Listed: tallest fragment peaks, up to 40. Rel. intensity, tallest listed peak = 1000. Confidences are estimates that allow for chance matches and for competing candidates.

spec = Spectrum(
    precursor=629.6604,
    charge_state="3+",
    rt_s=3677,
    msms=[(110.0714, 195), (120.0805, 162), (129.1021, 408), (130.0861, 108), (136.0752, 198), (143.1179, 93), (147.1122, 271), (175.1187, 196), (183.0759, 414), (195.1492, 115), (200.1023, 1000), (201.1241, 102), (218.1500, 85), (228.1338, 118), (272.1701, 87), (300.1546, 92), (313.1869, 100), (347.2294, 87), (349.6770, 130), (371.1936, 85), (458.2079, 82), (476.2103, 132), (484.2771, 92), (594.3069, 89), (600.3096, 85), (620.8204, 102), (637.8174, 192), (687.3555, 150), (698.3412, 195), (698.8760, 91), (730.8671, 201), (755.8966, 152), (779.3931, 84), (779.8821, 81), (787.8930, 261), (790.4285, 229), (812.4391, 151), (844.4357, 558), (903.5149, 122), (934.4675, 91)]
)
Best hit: AQLNSVSM[+15.9949]HLGESVATVK
Match probability: 99%
PTMs: oxidation on M8
Precursor error: +1.4 ppm
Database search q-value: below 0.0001
Source protein: Uncharacterized protein (AXG93_723s1190, A0A176VCH2)
Taxon: Marchantia polymorpha
Precursor neutral mass: 1885.959 Da
Matched peaks: Imm-H (110.0714), y(1)-H2O (129.1021), y(1)-NH3 (130.0861), y(1) (147.1122), b(2)-NH3 (183.0759), b(2) (200.1023), y(4)-NH3^2+ (201.1241), LN internal (228.1338), LGE internal (300.1546), b(3) (313.1869), y(3) (347.2294), y(11)^2+ (594.3069), y(12)^2+ (637.8174), y(13)^2+ (687.3555), y(14)-CH4SO^2+ (698.8760), y(14)^2+ (730.8671), y(15)-CH4SO^2+ (755.8966), y(15)^2+ (787.8930), y(8) (790.4285), y(16)-CH4SO^2+ (812.4391), y(16)^2+ (844.4357), y(9) (903.5149)

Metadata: The sample was obtained from Marchantia polymorpha. Experimental condition: run type: fraction series; material: thallus with rhizoids; pooled conditions: Tak-1, Tak-2, Mpfer-1, Mpmri-1; extract: strong cation exchange fractionation; fraction: SCX fraction 8. The sample was digested using trypsin. Measured on Q Exactive Plus (HCD).